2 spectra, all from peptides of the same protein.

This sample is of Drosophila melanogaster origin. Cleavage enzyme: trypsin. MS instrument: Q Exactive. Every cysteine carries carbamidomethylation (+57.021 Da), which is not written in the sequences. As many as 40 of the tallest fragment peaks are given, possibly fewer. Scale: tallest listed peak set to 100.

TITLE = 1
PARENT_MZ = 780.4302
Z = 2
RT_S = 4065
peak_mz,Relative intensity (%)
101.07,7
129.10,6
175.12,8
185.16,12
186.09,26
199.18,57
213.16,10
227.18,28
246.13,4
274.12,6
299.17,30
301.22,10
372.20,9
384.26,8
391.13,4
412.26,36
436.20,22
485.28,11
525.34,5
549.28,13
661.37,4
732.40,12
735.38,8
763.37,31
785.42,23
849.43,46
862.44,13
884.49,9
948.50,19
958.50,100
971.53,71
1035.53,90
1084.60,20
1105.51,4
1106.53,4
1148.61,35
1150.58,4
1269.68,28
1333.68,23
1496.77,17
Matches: {"IIGQISVNSVIGGM[+15.9949]R": 0.99}
Peak identities: 101.07 -> imm(Q) | 175.12 -> y1 | 185.16 -> internal VI-CO | 186.09 -> internal GQ | 199.18 -> a2 | 213.16 -> internal VI | 227.18 -> b2 | 299.17 -> internal IGQ | 372.20 -> y4-CH4SO | 384.26 -> a4 | 412.26 -> b4 | 436.20 -> y4 | 485.28 -> y5-CH4SO | 525.34 -> b5 | 549.28 -> y5 | 735.38 -> y7 | 785.42 -> y8-CH4SO | 849.43 -> y8 | 884.49 -> y9-CH4SO | 948.50 -> y9 | 971.53 -> y10-CH4SO | 1035.53 -> y10 | 1148.61 -> y11 | 1333.68 -> y13

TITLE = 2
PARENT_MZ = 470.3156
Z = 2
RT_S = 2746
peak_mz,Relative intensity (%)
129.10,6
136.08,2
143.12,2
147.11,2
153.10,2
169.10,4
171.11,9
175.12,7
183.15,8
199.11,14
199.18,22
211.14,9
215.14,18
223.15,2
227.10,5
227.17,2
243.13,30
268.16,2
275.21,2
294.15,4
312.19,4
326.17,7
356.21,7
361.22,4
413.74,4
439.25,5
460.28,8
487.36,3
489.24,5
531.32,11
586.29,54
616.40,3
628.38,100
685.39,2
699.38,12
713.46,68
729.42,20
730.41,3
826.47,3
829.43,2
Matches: {"IIPEVLKK": 0.99}
Peak identities: 129.10 -> y1-H2O | 147.11 -> y1 | 199.18 -> a2 | 227.17 -> b2 | 275.21 -> y2 | 326.17 -> internal PEV | 439.25 -> internal IPEV | 487.36 -> y4 | 616.40 -> y5 | 713.46 -> y6
Likely co-fragmented peptide: LPTPAVVSR/2 at m/z 470.28, with 175.12 -> y1 | 211.14 -> b2 | 312.19 -> b3 | 361.22 -> y3 | 460.28 -> y4 | 531.32 -> y5 | 628.38 -> y6 | 729.42 -> y7 | 826.47 -> y8

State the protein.
Citrate synthase (Cs2, Q95TZ4).

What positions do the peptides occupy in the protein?
IIGQISVNSVIGGMR (59-73), IIPEVLKK (384-391).

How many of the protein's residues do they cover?
Coverage: 23 of 478 residues, 5%.